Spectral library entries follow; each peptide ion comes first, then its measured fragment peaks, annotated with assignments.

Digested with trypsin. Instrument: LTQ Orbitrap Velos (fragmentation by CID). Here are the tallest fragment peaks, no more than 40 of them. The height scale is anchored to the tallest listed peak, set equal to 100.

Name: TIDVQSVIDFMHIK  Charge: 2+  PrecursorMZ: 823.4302
329.192 [2]
330.165 [2] b3
430.240 [2]
528.301 [2] y4
658.856 [2] y11 2+
675.365 [5] y5
707.360 [2] y12-H2O 2+
714.893 [2]
715.403 [2] a7
716.366 [7] y12 2+
725.386 [2] b7-H2O
732.395 [8]
732.730 [10]
733.063 [3]
743.397 [2] b7
749.388 [27]
749.721 [100]
750.055 [78]
750.388 [36] b13 2+
788.367 [3]
790.390 [5] y6
792.401 [2]
797.423 [2]
800.426 [3]
804.423 [2]
805.929 [2]
872.450 [2]
903.477 [10] y7
1002.538 [4] y8
1003.557 [2]
1069.496 [3]
1089.574 [8] y9
1098.088 [6]
1123.588 [5]
1124.080 [16]
1124.401 [3]
1124.609 [9]
1125.435 [2]
1217.632 [4] y10
1219.655 [2]
Assignment confidence: firm

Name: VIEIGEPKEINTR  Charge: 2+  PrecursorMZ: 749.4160
342.202 [15] b3
390.208 [5] y3
399.224 [4]
411.185 [2]
427.292 [3] a4
429.245 [8] y7 2+
455.284 [4] b4
484.760 [3] y8-H2O 2+
503.293 [16] y4
510.255 [4]
512.308 [3] b5
522.277 [10] y9 2+
528.265 [10]
578.819 [56] y10 2+
596.327 [3]
601.295 [3]
613.357 [5] a6
615.829 [4]
623.342 [4] b6-H2O
632.339 [9] y5
634.335 [15] y11-H2O 2+
641.349 [12] b6
643.340 [53] y11 2+
699.884 [10] y12 2+
729.390 [6]
731.381 [6]
731.907 [3]
732.375 [5]
737.889 [3]
738.405 [3] b7
840.463 [3] y7-NH3
857.482 [100] y7
937.371 [3]
986.526 [12] y8
995.540 [8] b9
1026.512 [3] y9-NH3
1043.549 [49] y9
1108.625 [3] b10
1156.639 [9] y10
1285.672 [7] y11
Assignment confidence: firm

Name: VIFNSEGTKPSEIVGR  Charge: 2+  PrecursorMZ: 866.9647
331.208 [3] y3
444.293 [10] y4
561.301 [3] b5
630.332 [6] y12 2+
660.368 [3] y6
672.335 [4] b6-H2O
673.320 [5] b6-NH3
678.843 [3] y13-NH3 2+
687.354 [15] y13 2+
690.343 [4] b6
730.338 [3] b7-NH3
751.885 [6] y14-H2O 2+
752.380 [10] y14-NH3 2+
757.419 [100] y7
760.888 [56] y14 2+
795.360 [3]
805.055 [3]
805.393 [3]
813.374 [5]
817.434 [5] y15 2+
817.929 [5] y15 2+ 13C
830.400 [6] b8-H2O
831.393 [9] b8-NH3
835.953 [3]
836.457 [4]
848.438 [7]
848.952 [7]
849.445 [14]
885.515 [16] y8
958.497 [5] b9-H2O
976.512 [6] b9
986.561 [8] y9
1043.585 [37] y10
1172.629 [9] y11
1259.658 [10] y12
1289.633 [5] b12
1373.696 [5] y13
1402.728 [3] b13
1501.785 [4] b14
1520.766 [3] y14
Assignment confidence: firm